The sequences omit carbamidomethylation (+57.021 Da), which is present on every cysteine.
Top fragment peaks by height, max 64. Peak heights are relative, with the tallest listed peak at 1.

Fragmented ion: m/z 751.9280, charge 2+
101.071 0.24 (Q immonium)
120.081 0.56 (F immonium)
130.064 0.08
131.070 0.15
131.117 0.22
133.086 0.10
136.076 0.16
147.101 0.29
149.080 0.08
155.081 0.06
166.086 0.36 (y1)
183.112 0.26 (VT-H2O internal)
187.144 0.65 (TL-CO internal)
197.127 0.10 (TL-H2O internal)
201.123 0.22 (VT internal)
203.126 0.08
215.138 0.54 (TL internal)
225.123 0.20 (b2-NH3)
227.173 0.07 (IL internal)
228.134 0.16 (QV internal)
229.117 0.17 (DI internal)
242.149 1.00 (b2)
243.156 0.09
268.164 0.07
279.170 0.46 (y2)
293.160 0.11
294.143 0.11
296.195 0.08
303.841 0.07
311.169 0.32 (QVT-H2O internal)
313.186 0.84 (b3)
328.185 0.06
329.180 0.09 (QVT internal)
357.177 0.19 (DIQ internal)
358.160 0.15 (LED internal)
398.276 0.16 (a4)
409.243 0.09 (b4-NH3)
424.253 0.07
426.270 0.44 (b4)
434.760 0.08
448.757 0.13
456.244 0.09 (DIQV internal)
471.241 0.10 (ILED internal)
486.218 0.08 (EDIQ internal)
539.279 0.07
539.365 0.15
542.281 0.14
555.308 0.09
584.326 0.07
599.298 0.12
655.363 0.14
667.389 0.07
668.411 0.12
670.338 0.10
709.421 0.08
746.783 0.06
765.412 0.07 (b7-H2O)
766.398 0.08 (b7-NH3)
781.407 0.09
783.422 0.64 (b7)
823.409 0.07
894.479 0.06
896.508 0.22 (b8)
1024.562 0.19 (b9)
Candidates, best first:
- LQAILEDIQVTLF (almost certain, 99%)
PTMs: none
Chemical formula: C70H115N15O21
Calculated monoisotopic mass: 1501.8392 Da
Precursor error: +1.5 ppm
Bond coverage: 8 of 12
Source protein: Bifunctional glutamate/proline--tRNA ligase (EPRS1, P07814)
Position in protein: 1401-1413
Precursor neutral mass: 1501.841 Da
Peptide ends: one end was not made by the enzyme
Residues whose order the peaks leave open: L1-Q2, L5-D7, V10-T11

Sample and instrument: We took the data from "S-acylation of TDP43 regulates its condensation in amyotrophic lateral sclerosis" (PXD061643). Derived from Homo sapiens. Sample details: strain: SH-SY5Y; material: cells; genotype: TurboID-TDP43 C244A mutant; extract: streptavidin pull-down. Enzyme: trypsin. Fragmentation: HCD; instrument: Q Exactive.